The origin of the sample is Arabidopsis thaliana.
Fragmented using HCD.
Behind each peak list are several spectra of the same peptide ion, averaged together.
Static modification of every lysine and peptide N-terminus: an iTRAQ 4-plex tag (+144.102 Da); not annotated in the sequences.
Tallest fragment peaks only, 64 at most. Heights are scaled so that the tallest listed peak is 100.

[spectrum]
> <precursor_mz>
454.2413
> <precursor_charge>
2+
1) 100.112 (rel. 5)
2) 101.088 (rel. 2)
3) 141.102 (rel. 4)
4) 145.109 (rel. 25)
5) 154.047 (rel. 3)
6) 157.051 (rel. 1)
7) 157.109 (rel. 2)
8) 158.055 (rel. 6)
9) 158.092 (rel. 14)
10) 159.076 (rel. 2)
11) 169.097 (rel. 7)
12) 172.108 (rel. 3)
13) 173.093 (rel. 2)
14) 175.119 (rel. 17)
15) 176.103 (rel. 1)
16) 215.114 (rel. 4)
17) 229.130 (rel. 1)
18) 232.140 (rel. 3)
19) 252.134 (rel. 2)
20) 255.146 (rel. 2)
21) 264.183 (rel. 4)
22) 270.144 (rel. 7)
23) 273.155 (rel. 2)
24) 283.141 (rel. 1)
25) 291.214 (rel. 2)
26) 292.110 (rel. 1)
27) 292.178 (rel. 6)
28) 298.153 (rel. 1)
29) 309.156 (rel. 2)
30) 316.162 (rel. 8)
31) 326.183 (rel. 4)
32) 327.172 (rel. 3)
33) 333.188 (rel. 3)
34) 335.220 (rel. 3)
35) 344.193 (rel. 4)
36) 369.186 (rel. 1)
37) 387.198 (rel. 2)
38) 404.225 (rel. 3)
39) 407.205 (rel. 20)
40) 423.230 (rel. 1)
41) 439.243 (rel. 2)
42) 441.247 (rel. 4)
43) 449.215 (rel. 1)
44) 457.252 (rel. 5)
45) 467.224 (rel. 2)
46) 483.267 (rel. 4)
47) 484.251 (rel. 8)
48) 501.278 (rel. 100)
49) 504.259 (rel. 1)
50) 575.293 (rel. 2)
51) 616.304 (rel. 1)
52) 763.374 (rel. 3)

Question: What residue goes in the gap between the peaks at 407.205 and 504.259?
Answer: Gap 97.054: proline (P), residue mass 97.053.

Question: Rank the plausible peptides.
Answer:
1) FDPATGR [0.99]

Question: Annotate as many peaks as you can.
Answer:
| m/z | ion |
|---|---|
| 141.10 | internal PA-CO |
| 145.11 | tag ion |
| 157.11 | y1-H2O |
| 158.09 | y1-NH3 |
| 159.08 | internal TG |
| 169.10 | internal PA |
| 173.09 | internal AT |
| 175.12 | y1 |
| 215.11 | y2-NH3 |
| 232.14 | y2 |
| 252.13 | internal PAT-H2O |
| 264.18 | a1 |
| 270.14 | internal PAT |
| 292.18 | b1 |
| 316.16 | y3-NH3 |
| 333.19 | y3 |
| 387.20 | y4-NH3 |
| 404.23 | y4 |
| 407.21 | b2 |
| 483.27 | y5-H2O |
| 484.25 | y5-NH3 |
| 501.28 | y5 |
| 504.26 | b3 |
| 575.29 | b4 |
| 616.30 | y6 |